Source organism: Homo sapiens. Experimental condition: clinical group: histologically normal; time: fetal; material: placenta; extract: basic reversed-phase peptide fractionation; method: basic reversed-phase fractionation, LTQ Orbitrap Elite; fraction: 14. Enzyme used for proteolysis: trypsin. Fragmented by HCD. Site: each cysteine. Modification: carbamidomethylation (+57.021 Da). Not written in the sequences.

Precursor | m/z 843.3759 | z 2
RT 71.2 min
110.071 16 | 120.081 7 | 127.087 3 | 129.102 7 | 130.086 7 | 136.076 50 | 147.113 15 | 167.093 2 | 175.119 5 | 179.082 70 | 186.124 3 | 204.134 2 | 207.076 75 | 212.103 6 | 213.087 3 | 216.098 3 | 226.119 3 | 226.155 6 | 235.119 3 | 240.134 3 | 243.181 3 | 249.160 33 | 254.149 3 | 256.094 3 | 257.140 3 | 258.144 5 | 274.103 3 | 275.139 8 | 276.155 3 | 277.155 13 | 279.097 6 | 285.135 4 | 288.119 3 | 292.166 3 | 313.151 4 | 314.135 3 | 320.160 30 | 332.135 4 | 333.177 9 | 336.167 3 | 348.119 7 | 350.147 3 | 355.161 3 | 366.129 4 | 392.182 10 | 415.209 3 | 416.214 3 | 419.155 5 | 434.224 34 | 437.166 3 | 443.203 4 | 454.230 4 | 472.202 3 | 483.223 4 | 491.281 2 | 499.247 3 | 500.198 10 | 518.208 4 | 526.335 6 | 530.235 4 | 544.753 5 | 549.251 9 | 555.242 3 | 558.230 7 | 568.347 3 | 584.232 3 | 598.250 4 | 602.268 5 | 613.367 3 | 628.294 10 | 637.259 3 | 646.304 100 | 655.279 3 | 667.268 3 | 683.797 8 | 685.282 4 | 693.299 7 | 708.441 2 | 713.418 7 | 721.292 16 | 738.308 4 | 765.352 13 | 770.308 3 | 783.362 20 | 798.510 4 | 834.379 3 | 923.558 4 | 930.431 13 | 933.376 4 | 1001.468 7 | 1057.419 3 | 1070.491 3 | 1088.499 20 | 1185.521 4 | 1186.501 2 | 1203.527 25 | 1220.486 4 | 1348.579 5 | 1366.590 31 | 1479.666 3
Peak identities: immonium H 110.071, immonium F 120.081, y1-H2O+ 129.102, y1-NH3+ 130.086, immonium Y 136.076, y1+ 147.113, a1+ 179.082, b1+ 207.076, int. PD 213.087, int. HP 235.119, int. IY-CO 249.160, int. DSA-H2O 256.094, int. FH-CO 257.140, y2-H2O+ 258.144, int. DSA 274.103, y2+ 276.155, int. IY 277.155, int. YD 279.097, int. FH 285.135, int. TGE 288.119, a2+ 292.166, int. PDT 314.135, b2+ 320.160, y3+ 333.177, int. YDS-H2O 348.119, int. HPD 350.147, int. YDS 366.129, y7++ 392.182, y4-H2O+ 416.214, y4+ 434.224, int. YDSA 437.166, int. SAFH 443.203, b3+ 483.223, int. PDTGE 500.198, y10++ 544.753, y5+ 549.251, b4+ 598.250, y11++ 602.268, y6-H2O+ 628.294, y6+ 646.304, b5-H2O+ 667.268, y12++ 683.797, b5+ 685.282, b6-H2O+ 738.308, y7-H2O+ 765.352, y7+ 783.362, y8+ 930.431, y9+ 1001.468, y10-H2O+ 1070.491, y10+ 1088.499, y11-H2O+ 1185.521, y11-NH3+ 1186.501, y11+ 1203.527, y12-H2O+ 1348.579, y12+ 1366.590, y13+ 1479.666
Peptide: [+43.0058]-YIYDSAFHPDTGEK
Chance of being right: 0.99
Mods: carbamylation on the N-terminus
Molecular formula: C76H104N18O26
Mass error: +0.2 ppm
Cleavages seen: 13 of 13
Taxon: Homo sapiens